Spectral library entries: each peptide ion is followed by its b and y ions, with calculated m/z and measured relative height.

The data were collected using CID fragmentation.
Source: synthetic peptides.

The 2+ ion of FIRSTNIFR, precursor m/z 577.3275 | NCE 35
* 175.119 -> 31.3 y1
* 252.650 -> 6.0 b4(2+)
* 261.160 -> 11.9 b2
* 303.174 -> 3.0 b5(2+)
* 322.187 -> 13.4 y2
* 325.685 -> 1.5 y5(2+)
* 360.195 -> 3.0 b6(2+)
* 416.737 -> 7.5 b7(2+)
* 417.261 -> 26.9 b3
* 435.271 -> 14.9 y3
* 447.251 -> 22.4 y7(2+)
* 490.272 -> 6.0 b8(2+)
* 503.793 -> 17.9 y8(2+)
* 504.293 -> 9.0 b4
* 549.314 -> 28.4 y4
* 605.341 -> 6.0 b5
* 650.362 -> 25.4 y5
* 719.383 -> 44.8 b6
* 737.394 -> 100.0 y6
* 832.468 -> 68.7 b7
* 893.495 -> 3.0 y7
* 979.536 -> 76.1 b8

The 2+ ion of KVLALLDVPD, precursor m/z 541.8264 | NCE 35
* 231.098 -> 68.0 y2
* 330.166 -> 6.0 y3
* 341.255 -> 3.0 b3
* 412.292 -> 6.0 b4
* 426.781 -> 1.0 b8(2+)
* 445.193 -> 6.0 y4
* 475.308 -> 7.0 b9(2+)
* 525.376 -> 35.0 b5
* 558.277 -> 22.0 y5
* 638.460 -> 17.0 b6
* 671.361 -> 4.0 y6
* 742.398 -> 3.0 y7
* 753.487 -> 8.0 b7
* 852.555 -> 100.0 b8
* 855.482 -> 2.0 y8
* 954.551 -> 1.0 y9

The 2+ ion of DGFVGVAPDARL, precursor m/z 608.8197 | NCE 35
* 288.203 -> 1.0 y2
* 320.124 -> 32.0 b3
* 321.682 -> 4.0 y6(2+)
* 359.240 -> 7.0 y3
* 371.216 -> 2.0 y7(2+)
* 419.193 -> 23.0 b4
* 449.261 -> 12.0 y9(2+)
* 474.267 -> 2.0 y4
* 476.214 -> 10.0 b5
* 522.795 -> 4.0 y10(2+)
* 543.272 -> 15.0 b11(2+)
* 551.306 -> 2.0 y11(2+)
* 571.320 -> 78.0 y5
* 575.282 -> 52.0 b6
* 642.357 -> 100.0 y6
* 646.320 -> 42.0 b7
* 741.425 -> 16.0 y7
* 798.447 -> 85.0 y8
* 858.399 -> 3.0 b9
* 897.515 -> 21.0 y9
* 929.436 -> 2.0 b10

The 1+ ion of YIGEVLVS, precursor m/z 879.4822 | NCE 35
* 277.155 -> 1.0 b2
* 417.271 -> 1.0 y4
* 463.219 -> 3.0 b4
* 546.313 -> 1.0 y5
* 562.287 -> 16.0 b5
* 603.335 -> 48.0 y6
* 675.371 -> 46.0 b6
* 774.440 -> 100.0 b7

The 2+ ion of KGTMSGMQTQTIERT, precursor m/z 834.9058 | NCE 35
* 276.167 -> 10.8 y2
* 347.157 -> 5.4 b7(2+)
* 405.209 -> 18.9 y3
* 411.186 -> 13.5 b8(2+)
* 418.212 -> 10.8 b4
* 488.757 -> 2.7 y8(2+)
* 505.244 -> 8.1 b5
* 518.293 -> 13.5 y4
* 525.739 -> 5.4 b10(2+)
* 562.265 -> 8.1 b6
* 582.788 -> 10.8 y10(2+)
* 619.341 -> 59.5 y5
* 693.306 -> 10.8 b7
* 697.326 -> 8.1 b13(2+)
* 742.348 -> 16.2 y13(2+)
* 747.400 -> 24.3 y6
* 770.858 -> 45.9 y14(2+)
* 775.377 -> 100.0 b14(2+)
* 821.364 -> 5.4 b8
* 848.447 -> 48.7 y7
* 922.412 -> 8.1 b9
* 976.506 -> 54.1 y8
* 1050.471 -> 13.5 b10
* 1107.546 -> 21.6 y9
* 1151.518 -> 18.9 b11
* 1164.568 -> 59.5 y10
* 1251.600 -> 62.2 y11
* 1264.602 -> 10.8 b12
* 1382.640 -> 13.5 y12
* 1393.645 -> 16.2 b13
* 1483.688 -> 10.8 y13
* 1540.709 -> 21.6 y14

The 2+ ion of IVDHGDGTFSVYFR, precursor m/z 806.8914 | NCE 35
* 322.187 -> 3.0 y2
* 328.187 -> 2.0 b3
* 465.246 -> 11.0 b4
* 485.251 -> 20.0 y3
* 522.267 -> 6.0 b5
* 584.319 -> 9.0 y4
* 637.294 -> 23.0 b6
* 643.302 -> 69.0 y11(2+)
* 646.301 -> 6.0 b12(2+)
* 671.351 -> 19.0 y5
* 694.315 -> 3.0 b7
* 700.815 -> 81.0 y12(2+)
* 719.836 -> 2.0 b13(2+)
* 750.349 -> 17.0 y13(2+)
* 795.363 -> 5.0 b8
* 818.420 -> 18.0 y6
* 919.467 -> 8.0 y7
* 942.432 -> 7.0 b9
* 976.489 -> 54.0 y8
* 1029.464 -> 4.0 b10
* 1091.516 -> 28.0 y9
* 1128.532 -> 10.0 b11
* 1148.537 -> 100.0 y10
* 1285.596 -> 8.0 y11
* 1291.595 -> 8.0 b12
* 1400.623 -> 12.0 y12
* 1438.664 -> 6.0 b13

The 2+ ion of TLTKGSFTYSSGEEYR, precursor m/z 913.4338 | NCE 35
* 316.187 -> 3.0 b3
* 338.182 -> 13.0 y2
* 444.282 -> 2.0 b4
* 467.225 -> 7.0 y3
* 501.303 -> 4.0 b5
* 587.293 -> 1.0 b11(2+)
* 588.335 -> 6.0 b6
* 596.267 -> 2.0 y4
* 615.804 -> 2.0 b12(2+)
* 653.289 -> 11.0 y5
* 691.797 -> 1.0 y12(2+)
* 735.404 -> 10.0 b7
* 740.321 -> 16.0 y6
* 744.846 -> 1.0 b14(2+)
* 755.844 -> 49.0 y13(2+)
* 806.368 -> 100.0 y14(2+)
* 826.378 -> 2.0 b15(2+)
* 827.353 -> 33.0 y7
* 836.451 -> 8.0 b8
* 862.910 -> 6.0 y15(2+)
* 990.416 -> 30.0 y8
* 999.515 -> 10.0 b9
* 1086.547 -> 5.0 b10
* 1091.464 -> 39.0 y9
* 1173.579 -> 4.0 b11
* 1238.532 -> 27.0 y10
* 1325.564 -> 24.0 y11
* 1359.643 -> 6.0 b13
* 1382.586 -> 100.0 y12
* 1488.685 -> 11.0 b14
* 1510.681 -> 7.0 y13
* 1611.729 -> 6.0 y14
* 1651.749 -> 4.0 b15